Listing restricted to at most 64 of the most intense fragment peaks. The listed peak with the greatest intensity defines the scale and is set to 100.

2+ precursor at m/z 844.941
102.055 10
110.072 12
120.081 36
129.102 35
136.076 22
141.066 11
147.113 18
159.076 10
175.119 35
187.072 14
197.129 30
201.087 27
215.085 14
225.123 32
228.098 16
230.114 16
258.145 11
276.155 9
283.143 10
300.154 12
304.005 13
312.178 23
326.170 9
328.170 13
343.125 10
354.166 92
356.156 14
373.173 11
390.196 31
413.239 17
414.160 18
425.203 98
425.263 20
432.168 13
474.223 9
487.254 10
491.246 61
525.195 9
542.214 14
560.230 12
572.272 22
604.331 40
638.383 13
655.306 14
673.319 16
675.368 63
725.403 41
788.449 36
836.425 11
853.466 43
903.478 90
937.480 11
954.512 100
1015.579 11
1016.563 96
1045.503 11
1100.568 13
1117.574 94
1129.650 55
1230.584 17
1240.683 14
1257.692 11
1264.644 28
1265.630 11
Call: AN[Deamidated]SGTQLIDIALTNEK [near certain]
Elemental formula: C71H121N19O28
Matched intensity: 43%
Cleavages seen: 12 of 15
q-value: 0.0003
Measured neutral mass: 1687.867 Da
Interpreted peaks: immonium E = 102.055 | y1-H2O = 129.102 | y1 = 147.113 | a2 = 159.076 | b2 = 187.072 | y2-H2O = 258.145 | y2 = 276.155 | int(DIA) = 300.154 | y3-NH3 = 373.173 | y3 = 390.196 | int(IDIA) = 413.239 | b5-H2O = 414.160 | b5 = 432.168 | y4-NH3 = 474.223 | y4 = 491.246 | b6-H2O = 542.214 | b6 = 560.230 | y5 = 604.331 | b7-H2O = 655.306 | b7 = 673.319 | y6 = 675.368 | y7 = 788.449 | p-NH3 2+ = 836.425 | y8 = 903.478 | y9 = 1016.563 | y10 = 1129.650 | y11-NH3 = 1240.683 | y11 = 1257.692

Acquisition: Taxonomy: Helicobacter cinaedi CCUG 18818 = ATCC BAA-847. The sample: strain: ATCC BAA-847. Digestion of the proteins employed trypsin. Acquisition was done on Q Exactive HF.